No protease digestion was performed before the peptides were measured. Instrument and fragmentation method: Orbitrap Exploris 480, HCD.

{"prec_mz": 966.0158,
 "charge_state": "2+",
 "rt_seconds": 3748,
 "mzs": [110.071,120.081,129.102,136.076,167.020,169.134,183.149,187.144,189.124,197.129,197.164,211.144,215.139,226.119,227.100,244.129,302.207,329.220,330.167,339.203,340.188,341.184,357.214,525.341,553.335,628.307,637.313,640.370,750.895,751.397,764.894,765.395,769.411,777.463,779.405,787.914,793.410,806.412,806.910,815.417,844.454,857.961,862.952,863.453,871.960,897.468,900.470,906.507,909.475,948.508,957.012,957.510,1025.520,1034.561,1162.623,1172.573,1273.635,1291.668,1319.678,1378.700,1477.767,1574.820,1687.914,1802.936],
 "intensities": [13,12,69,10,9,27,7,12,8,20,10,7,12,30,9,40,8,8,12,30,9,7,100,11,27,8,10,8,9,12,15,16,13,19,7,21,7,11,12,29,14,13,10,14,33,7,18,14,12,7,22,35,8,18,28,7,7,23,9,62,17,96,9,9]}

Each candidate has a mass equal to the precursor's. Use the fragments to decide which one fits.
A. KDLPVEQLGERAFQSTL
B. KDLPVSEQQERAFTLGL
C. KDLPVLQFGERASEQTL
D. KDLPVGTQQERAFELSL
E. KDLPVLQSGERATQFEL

KDLPVSEQQERAFTLGL, labeled B.

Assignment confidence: high
Annotated peaks: 120.08 (imm F) | 169.13 (PV-CO internal) | 183.15 (LP-CO internal) | 187.14 (TL-CO internal) | 189.12 (y2+) | 197.13 (PV internal) | 211.14 (LP internal) | 215.14 (TL internal) | 226.12 (b2-H2O+) | 227.10 (b2-NH3+) | 244.13 (b2+) | 302.21 (y3+) | 329.22 (a3+) | 339.20 (b3-H2O+) | 340.19 (b3-NH3+) | 357.21 (b3+) | 525.34 (a5+) | 553.34 (b5+) | 640.37 (b6+) | 751.40 (b7-H2O+) | 764.89 (b13++) | 765.40 (b13++ 13C) | 769.41 (b7+) | 777.46 (y7+) | 779.41 (y14-NH3++) | 787.91 (y14++) | 806.41 (b14-H2O++) | 806.91 (b14-NH3++) | 815.42 (b14++) | 844.45 (y15++) | 862.95 (b15-H2O++) | 863.45 (b15-NH3++) | 871.96 (b15++) | 897.47 (b8+) | 900.47 (b16++) | 906.51 (y8+) | 957.01 (precursor-H2O++) | 957.51 (precursor-NH3++) | 1025.52 (b9+) | 1034.56 (y9+) | 1162.62 (y10+) | 1291.67 (y11+) | 1378.70 (y12+) | 1477.77 (y13+) | 1574.82 (y14+) | 1687.91 (y15+) | 1802.94 (y16+)